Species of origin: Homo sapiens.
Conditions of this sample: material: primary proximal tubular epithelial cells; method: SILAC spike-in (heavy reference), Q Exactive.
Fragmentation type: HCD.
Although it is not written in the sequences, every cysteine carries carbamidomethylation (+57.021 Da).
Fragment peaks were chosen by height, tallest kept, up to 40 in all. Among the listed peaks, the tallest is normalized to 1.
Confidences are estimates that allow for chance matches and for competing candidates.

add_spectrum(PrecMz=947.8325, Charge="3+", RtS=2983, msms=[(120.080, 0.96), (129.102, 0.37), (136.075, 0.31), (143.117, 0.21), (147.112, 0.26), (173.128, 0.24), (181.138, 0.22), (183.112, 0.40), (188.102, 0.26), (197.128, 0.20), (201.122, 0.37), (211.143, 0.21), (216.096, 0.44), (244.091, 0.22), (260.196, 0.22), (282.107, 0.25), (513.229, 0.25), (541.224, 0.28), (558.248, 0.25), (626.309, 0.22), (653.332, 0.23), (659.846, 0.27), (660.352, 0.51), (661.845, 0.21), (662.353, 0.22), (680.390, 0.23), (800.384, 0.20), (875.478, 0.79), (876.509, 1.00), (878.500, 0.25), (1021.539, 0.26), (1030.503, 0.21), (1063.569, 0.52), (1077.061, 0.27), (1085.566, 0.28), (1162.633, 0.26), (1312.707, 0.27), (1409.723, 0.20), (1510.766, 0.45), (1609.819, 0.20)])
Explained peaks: {"y1": 147.112, "y2": 260.196, "y5": 680.390, "y7": 876.509, "y11": 1409.723, "y12": 1510.766, "y17++": 1021.539, "y18++": 1085.566, "b2": 201.122, "b5": 558.248, "y1-H2O": 129.102, "y18-NH3++": 1077.061, "b2-H2O": 183.112, "b5-NH3": 541.224, "a2": 173.128, "internal PV": 197.128, "internal EN-CO": 216.096, "internal EN": 244.091, "immonium F": 120.080, "immonium Y": 136.075}
Likeliest peptide: LSENNIQTIFAVTEEFQPVYKELK picked at isotope +1 (90%)
Elemental formula: C130H202N30O41
Protein match: Integrin beta-1 (ITGB1, P05556)
Species: Homo sapiens
Neutral mass: 2840.476 Da (M+1 peak)